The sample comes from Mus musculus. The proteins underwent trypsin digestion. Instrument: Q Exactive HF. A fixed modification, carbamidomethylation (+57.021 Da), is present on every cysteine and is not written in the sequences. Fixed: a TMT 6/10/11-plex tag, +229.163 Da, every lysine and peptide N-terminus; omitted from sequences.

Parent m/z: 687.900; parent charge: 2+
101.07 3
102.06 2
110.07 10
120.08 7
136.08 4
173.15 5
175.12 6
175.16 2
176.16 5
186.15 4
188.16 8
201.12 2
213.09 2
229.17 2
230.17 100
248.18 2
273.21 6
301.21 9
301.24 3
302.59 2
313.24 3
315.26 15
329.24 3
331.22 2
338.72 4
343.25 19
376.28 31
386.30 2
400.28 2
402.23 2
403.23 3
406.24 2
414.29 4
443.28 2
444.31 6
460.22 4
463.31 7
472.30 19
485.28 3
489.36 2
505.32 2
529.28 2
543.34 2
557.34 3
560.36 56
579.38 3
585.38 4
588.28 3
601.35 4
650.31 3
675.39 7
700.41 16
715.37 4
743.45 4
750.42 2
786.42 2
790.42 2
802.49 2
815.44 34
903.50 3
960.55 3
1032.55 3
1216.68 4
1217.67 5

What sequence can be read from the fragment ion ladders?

Precursor record: m/z 687.900 | charge 2+ | neutral mass 1373.785 Da.

y series, read from the C-terminus, beginning at water plus a proton (19.018):
y1 376.28: +357.26 = K(+229.16)
y2 463.31: +87.03 = S
y3 560.36: +97.05 = P
y4 675.39: +115.03 = D
y5 790.42: +115.03 = D
y6 903.50: +113.08 = L/I
y7 1032.55: +129.05 = E
Intact peptide (MH+) less the final y ion: 342.24 = L/I with the terminal +229.16

Starting from a proton (1.007), the b series reads from the N-terminus:
b1 343.25: +342.24 = L/I with the terminal +229.16
b2 472.30: +129.05 = E
b3 585.38: +113.08 = L/I
b4 700.41: +115.03 = D
b5 815.44: +115.03 = D
Remainder from the last b ion to MH+ minus water: 541.34 = a gap, left open

The spectrum is assigned to LELDDPSK, calculated mass 1373.781 Da. The masses do not tell L from I, so that choice is not read from the ladders.

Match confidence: 99%
Labelled peaks: 102.06 = imm(E) | 213.09 = int DP | 230.17 = intact tag | 315.26 = a1 | 343.25 = b1 | 376.28 = y1 | 444.31 = a2 | 463.31 = y2 | 472.30 = b2 | 543.34 = y3-NH3 | 560.36 = y3 | 585.38 = b3 | 675.39 = y4 | 700.41 = b4 | 790.42 = y5 | 815.44 = b5 | 903.50 = y6 | 1032.55 = y7